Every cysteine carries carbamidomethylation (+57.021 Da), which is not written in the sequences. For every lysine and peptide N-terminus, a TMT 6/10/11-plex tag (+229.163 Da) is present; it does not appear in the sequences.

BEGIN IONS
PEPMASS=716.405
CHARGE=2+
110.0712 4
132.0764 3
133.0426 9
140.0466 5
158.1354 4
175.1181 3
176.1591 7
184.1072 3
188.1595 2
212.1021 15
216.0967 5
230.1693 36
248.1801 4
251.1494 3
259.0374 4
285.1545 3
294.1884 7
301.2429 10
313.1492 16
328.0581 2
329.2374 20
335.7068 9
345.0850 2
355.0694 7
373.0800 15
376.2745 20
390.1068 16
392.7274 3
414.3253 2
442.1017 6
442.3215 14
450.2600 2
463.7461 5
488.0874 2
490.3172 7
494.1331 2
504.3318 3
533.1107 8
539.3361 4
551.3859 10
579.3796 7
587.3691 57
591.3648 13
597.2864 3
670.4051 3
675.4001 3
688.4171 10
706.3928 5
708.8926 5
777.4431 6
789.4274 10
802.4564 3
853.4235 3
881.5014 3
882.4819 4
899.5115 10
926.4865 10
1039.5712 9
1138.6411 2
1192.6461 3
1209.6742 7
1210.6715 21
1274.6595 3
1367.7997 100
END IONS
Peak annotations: y1 at 376.2745 | y2 at 504.3318 | y3 at 591.3648 | y4 at 706.3928 | y5 at 853.4235 | b1 at 329.2374 | b2 at 442.3215 | b3 at 579.3796 | y5-CH4SO at 789.4274 | y6-CH4SO at 926.4865 | y7-CH4SO at 1039.5712 | b5-CH4SO at 777.4431 | a1 at 301.2429 | a2 at 414.3253 | a3 at 551.3859 | immonium H at 110.0712 | cleaved tag at 230.1693
Likeliest peptide: VLHM[Oxidation]DSQK (confident, 99%)
Chemical formula: C56[13C]8H108N14[15N]2O18S
Calculated monoisotopic mass: 1430.7957 Da
Share of listed intensity explained: 30%
Bonds covered: 7 of 7
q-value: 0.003
From protein: Rab GDP dissociation inhibitor (NEMVEDRAFT_v1g163393, A7RW44)
Protein positions: 30-37

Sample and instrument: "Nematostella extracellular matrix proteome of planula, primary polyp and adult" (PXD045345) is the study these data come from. The sample was prepared from Nematostella vectensis. The sample: material: decellularized mesoglea (extracellular matrix). Digestion: trypsin. The data come from Q Exactive.